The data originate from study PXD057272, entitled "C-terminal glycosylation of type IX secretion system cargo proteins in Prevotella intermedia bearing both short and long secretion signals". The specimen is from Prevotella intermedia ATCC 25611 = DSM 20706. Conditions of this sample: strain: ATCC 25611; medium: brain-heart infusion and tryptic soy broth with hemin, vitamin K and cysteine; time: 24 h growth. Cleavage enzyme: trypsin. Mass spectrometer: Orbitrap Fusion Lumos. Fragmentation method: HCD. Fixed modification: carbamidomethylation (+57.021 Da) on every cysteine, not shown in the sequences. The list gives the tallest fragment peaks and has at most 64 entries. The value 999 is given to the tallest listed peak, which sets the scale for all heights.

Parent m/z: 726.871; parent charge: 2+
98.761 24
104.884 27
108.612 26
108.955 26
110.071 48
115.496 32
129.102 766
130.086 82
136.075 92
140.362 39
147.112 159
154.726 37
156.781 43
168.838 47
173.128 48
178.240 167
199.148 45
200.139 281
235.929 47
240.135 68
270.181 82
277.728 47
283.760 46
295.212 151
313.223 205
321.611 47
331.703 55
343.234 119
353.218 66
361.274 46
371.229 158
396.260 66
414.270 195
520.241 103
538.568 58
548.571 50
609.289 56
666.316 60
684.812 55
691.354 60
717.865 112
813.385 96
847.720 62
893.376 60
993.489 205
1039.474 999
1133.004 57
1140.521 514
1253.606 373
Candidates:
1. AKLTPELCETYK [99%]
Formula: C64H105N15O21S
Calculated monoisotopic mass: 1451.7330 Da
Bond coverage: 6 of 11
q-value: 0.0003
Observed mass: 1451.727 Da
Stretches of unproven order: P5-E6, L7-Y11
Peak assignments:
1039.47: y8
129.10: y1-H2O
1140.52: y9
1253.61: y10
200.14: b2
313.22: b3
414.27: b4
147.11: y1
295.21: b3-H2O
343.23: int. KLT
717.87: p-H2O²⁺
520.24: y8²⁺
813.39: y6
136.08: imm. Y
130.09: y1-NH3
396.26: b4-H2O
691.35: y11²⁺